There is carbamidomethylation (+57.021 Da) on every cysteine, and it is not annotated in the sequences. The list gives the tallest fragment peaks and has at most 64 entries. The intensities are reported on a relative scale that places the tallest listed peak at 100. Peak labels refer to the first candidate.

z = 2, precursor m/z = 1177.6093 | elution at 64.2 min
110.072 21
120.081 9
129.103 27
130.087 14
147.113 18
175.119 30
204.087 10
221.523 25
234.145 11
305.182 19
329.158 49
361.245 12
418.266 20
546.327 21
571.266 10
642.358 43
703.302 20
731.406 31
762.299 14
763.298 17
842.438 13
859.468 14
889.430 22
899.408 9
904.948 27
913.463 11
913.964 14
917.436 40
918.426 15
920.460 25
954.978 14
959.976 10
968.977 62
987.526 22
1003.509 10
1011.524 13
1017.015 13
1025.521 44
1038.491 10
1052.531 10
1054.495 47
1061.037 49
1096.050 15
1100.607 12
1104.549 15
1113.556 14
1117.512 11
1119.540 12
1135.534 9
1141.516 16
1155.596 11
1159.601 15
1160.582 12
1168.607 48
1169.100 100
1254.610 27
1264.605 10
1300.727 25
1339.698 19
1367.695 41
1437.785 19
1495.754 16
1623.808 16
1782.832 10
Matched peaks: {"y1 +K": 147.11, "y2 +S": 234.15, "y3 +A": 305.18, "y4 +I": 418.27, "y5 +Q": 546.33, "y7 +GQ": 731.41, "y8 +Q": 859.47, "y9 +Q": 987.53, "y10 +I": 1100.61, "y12 +SL": 1300.73, "y13 +H": 1437.79, "b3 +RGD": 329.16, "b7": 703.30, "b9 +TL": 917.44, "b10 +H": 1054.50, "b11 +S": 1141.52, "b11^2": 571.27, "b12 +L": 1254.61, "b13 +I": 1367.70, "b14 +Q": 1495.75, "b15 +Q": 1623.81, "b17^2 +GQ": 904.95, "b18^2 +Q": 968.98, "b19^2 +I": 1025.52, "b20^2 +A": 1061.04, "b21^2 +S": 1104.55, "y1-H2O": 129.10, "y1-NH3": 130.09, "y8-NH3": 842.44, "y12-NH3^2": 642.36, "b18-H2O^2": 959.98, "b19-NH3^2": 1017.02, "b20-NH3^2": 1052.53, "b21-NH3^2": 1096.05, "a13": 1339.70, "precursor-H2O^2": 1168.61, "precursor-NH3^2": 1169.10, "imm H": 110.07}
Suggested sequence: RGDTSGETLHSLIQQGQQIASK (99%)
Intensity explained: 74%; Bonds covered: 14 of 21; Source protein: Rho GTPase-activating protein 35 (ARHGAP35, Q9NRY4); Organism: Homo sapiens; Observed mass: 2353.204 Da; Residues the ladder does not order: R1-D3, T4-E7, T8-L9, G16-Q17

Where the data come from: Derived from Homo sapiens. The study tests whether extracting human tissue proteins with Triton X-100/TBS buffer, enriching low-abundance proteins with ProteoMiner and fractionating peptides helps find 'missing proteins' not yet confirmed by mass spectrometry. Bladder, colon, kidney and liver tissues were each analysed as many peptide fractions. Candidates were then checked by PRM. The sample: material: kidney tissue; method: LC-MS/MS, Q Exactive HF. The digest was prepared with trypsin. Frag. method: HCD.